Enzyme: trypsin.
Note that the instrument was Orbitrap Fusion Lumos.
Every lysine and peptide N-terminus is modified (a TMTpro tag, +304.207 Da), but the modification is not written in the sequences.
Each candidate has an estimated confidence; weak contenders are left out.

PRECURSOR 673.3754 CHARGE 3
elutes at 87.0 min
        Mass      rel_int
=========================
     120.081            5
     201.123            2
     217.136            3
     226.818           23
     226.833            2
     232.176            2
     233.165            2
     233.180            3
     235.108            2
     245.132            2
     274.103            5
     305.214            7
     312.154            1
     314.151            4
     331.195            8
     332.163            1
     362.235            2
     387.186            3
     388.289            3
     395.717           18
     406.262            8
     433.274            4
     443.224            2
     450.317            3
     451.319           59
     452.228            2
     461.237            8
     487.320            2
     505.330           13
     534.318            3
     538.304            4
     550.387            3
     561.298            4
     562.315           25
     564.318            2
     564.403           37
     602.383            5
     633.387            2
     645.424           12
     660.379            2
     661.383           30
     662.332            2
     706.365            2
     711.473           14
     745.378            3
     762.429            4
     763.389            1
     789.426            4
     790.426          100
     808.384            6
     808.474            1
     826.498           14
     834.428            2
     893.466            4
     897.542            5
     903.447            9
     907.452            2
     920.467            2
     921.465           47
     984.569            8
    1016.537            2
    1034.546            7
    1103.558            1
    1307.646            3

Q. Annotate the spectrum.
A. 120.081 is Imm-F, 201.123 is int. LS, 217.136 is int. ML-CO, 245.132 is int. ML, 274.103 is int. SAD, 305.214 is tag ion, 314.151 is int. MLS-H2O, 332.163 is int. MLS, 362.235 is b1+, 387.186 is int. LSAD, 433.274 is b2+, 451.319 is y1+, 534.318 is a3+, 562.315 is b3+, 564.403 is y2+, 633.387 is a4+, 661.383 is b4+, 711.473 is y3+, 762.429 is a5+, 790.426 is b5+, 826.498 is y4+, 893.466 is a6+, 897.542 is y5+, 903.447 is b6-H2O+, 921.465 is b6+, 984.569 is y6+, 1016.537 is b7-H2O+, 1034.546 is b7+, 1307.646 is b10+

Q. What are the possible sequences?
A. GAEVEMLSADFLK
Certainty: 0.99
Not ruled out: n/a

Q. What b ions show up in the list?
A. b1, b2, b3, b4, b5, b6, b7 and b10.

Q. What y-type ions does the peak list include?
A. y1, y2, y3, y4, y5 and y6.